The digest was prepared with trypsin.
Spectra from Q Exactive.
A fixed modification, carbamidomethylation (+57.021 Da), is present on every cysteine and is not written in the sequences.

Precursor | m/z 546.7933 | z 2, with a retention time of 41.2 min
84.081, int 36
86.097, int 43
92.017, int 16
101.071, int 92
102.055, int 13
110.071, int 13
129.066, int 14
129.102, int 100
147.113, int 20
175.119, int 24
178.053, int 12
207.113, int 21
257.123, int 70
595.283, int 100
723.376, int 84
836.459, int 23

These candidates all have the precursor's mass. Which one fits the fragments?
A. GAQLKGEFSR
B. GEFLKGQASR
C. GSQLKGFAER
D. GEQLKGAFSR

It's A: GAQLKGEFSR. b and y ion matches: 6 for A, 1 for B, 1 for C and 1 for D.

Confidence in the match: firm, 99%
Peak assignments: 175.119 (y1) | 595.283 (y5) | 723.376 (y6) | 836.459 (y7) | 129.066 (b2) | 257.123 (b3) | 101.071 (a2) | 84.081 (immonium K-NH3) | 86.097 (immonium L/I) | 102.055 (immonium E)